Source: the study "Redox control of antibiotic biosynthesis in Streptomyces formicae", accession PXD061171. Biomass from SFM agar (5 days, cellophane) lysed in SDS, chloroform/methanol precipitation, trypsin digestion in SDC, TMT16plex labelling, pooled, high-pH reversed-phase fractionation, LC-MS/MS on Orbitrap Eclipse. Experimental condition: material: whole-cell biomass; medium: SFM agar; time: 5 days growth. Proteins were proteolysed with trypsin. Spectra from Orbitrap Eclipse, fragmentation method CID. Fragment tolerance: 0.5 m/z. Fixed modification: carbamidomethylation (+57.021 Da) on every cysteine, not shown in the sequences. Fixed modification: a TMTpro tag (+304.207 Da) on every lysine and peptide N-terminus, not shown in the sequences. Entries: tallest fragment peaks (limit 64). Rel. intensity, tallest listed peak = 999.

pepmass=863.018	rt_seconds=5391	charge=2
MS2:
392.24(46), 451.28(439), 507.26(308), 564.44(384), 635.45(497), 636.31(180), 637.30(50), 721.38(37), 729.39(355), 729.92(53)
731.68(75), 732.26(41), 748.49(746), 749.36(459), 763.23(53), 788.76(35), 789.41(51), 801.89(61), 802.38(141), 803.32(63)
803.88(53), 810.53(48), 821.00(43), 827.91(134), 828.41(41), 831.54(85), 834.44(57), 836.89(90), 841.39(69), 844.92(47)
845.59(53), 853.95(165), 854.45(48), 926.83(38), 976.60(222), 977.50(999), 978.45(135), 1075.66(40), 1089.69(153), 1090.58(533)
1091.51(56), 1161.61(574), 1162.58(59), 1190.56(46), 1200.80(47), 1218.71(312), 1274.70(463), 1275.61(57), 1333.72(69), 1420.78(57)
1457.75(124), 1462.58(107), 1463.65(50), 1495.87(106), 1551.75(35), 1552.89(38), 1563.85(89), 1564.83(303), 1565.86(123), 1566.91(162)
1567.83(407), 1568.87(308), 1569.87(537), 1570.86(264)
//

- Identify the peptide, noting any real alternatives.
  - SDELLDIALK (almost certain)

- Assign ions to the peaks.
  b1 = 392.24; y1 = 451.28; b2 = 507.26; y2 = 564.44; y3 = 635.45; b3 = 636.31; b3 M+1 = 637.30; a4 = 721.38; y4 = 748.49; a5 = 834.44; y5-H2O = 845.59; precursor-H2O 2+ = 853.95; y6 = 976.60; b6 = 977.50; b6 M+1 = 978.45; y7 = 1089.69; b7 = 1090.58; b7 M+1 = 1091.51; b8 = 1161.61; b8 M+1 = 1162.58; y8-H2O = 1200.80; y8 = 1218.71; b9 = 1274.70; b9 M+1 = 1275.61; y9 = 1333.72

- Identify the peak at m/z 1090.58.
  The peak at m/z 1090.58 belongs to b7, i.e. the first 7 residues (SDELLDI), charge 1+.

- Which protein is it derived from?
  Citrate synthase (KY5_2891c, A0A291Q874), residues 337 to 346; number of other genes with the same peptide: 1.

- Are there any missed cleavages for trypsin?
  Zero missed sites.

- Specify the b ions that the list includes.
  b1, b2, b3, b6, b7, b8 and b9.